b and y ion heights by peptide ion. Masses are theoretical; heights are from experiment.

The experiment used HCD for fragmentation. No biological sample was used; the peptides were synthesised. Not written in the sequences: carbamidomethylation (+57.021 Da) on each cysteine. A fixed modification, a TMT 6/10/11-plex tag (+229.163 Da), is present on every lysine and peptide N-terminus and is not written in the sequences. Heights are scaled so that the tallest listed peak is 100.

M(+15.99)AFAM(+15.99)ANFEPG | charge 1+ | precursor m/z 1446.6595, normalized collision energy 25
[377.21, 10] "b1"
[448.24, 8] "b2"
[595.31, 18] "b3"
[666.35, 20] "b4"
[813.38, 20] "b5"
[884.42, 15] "b6"
[998.46, 19] "b7"
[999.42, 2] "y9"
[1070.46, 1] "y10"
[1145.53, 26] "b8"
[1274.57, 100] "b9"
[1371.63, 1] "b10"

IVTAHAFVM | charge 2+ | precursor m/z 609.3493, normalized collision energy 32
[249.13, 2] "y2"
[376.24, 75] "b5(2+)"
[411.76, 100] "b6(2+)"
[442.32, 1] "b2"
[485.29, 38] "b7(2+)"
[534.82, 10] "b8(2+)"
[543.37, 3] "b3"
[614.41, 26] "b4"
[751.47, 5] "b5"
[822.50, 3] "b6"

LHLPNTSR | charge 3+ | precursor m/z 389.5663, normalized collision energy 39
[175.12, 16] "y1"
[240.66, 13] "b2(2+)"
[262.15, 6] "y2"
[287.65, 11] "y5(2+)"
[343.25, 100] "b1"
[363.20, 13] "y3"
[477.24, 41] "y4"
[480.31, 79] "b2"
[574.29, 54] "y5"
[593.40, 5] "b3"
[687.38, 1] "y6"

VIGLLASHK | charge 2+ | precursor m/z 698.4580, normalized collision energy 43
[329.24, 100] "b1"
[376.28, 71] "y1"
[442.32, 36] "b2"
[499.34, 56] "b3"
[513.33, 47] "y2"
[600.37, 38] "y3"
[612.43, 58] "b4"
[671.40, 29] "y4"
[725.51, 37] "b5"
[784.49, 19] "y5"
[796.55, 24] "b6"
[883.58, 14] "b7"
[897.57, 5] "y6"
[954.59, 18] "y7"
[1020.64, 3] "b8"
[1067.68, 17] "y8"

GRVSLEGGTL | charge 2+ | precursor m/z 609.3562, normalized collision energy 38
[132.10, 34] "y1"
[233.15, 52] "y2"
[287.19, 3] "b1"
[290.17, 3] "y3"
[347.19, 1] "y4"
[371.74, 12] "b5(2+)"
[436.26, 100] "b6(2+)"
[443.29, 9] "b2"
[464.77, 24] "b7(2+)"
[476.24, 2] "y5"
[493.29, 58] "b8(2+)"
[542.36, 3] "b3"
[543.81, 64] "b9(2+)"
[629.39, 4] "b4"
[742.48, 4] "b5"
[871.52, 10] "b6"
[928.54, 7] "b7"
[931.52, 2] "y9"
[985.56, 13] "b8"
[1086.61, 4] "b9"

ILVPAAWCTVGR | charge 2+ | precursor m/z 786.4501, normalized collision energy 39
[175.12, 22] "y1"
[232.14, 3] "y2"
[331.21, 4] "y3"
[343.25, 100] "b1"
[432.26, 4] "y4"
[456.34, 98] "b2"
[555.41, 52] "b3"
[592.29, 2] "y5"
[652.46, 4] "b4"
[723.50, 8] "b5"
[778.37, 4] "y6"
[794.53, 16] "b6"
[849.40, 4] "y7"
[980.61, 3] "b7"
[1017.49, 78] "y9"
[1229.65, 44] "y11"
[1397.78, 2] "b11"

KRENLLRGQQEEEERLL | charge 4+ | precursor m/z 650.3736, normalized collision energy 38
[132.10, 46] "y1"
[245.19, 28] "y2"
[294.22, 33] "b1(2+)"
[372.27, 15] "b2(2+)"
[401.29, 46] "y3"
[436.79, 11] "b3(2+)"
[456.97, 25] "b7(3+)"
[475.97, 20] "b8(3+)"
[493.81, 18] "b4(2+)"
[518.66, 24] "b9(3+)"
[530.33, 100] "y4"
[550.35, 16] "b5(2+)"
[587.43, 19] "b1"
[604.36, 34] "b11(3+)"
[647.37, 67] "b12(3+)"
[659.37, 57] "y5"
[690.39, 97] "b13(3+)"
[713.46, 16] "b8(2+)"
[733.40, 88] "b14(3+)"
[750.39, 19] "y12(2+)"
[785.44, 14] "b15(3+)"
[788.41, 62] "y6"
[863.96, 17] "y14(2+)"
[917.46, 22] "y7"
[928.48, 12] "y15(2+)"
[1230.60, 12] "y10"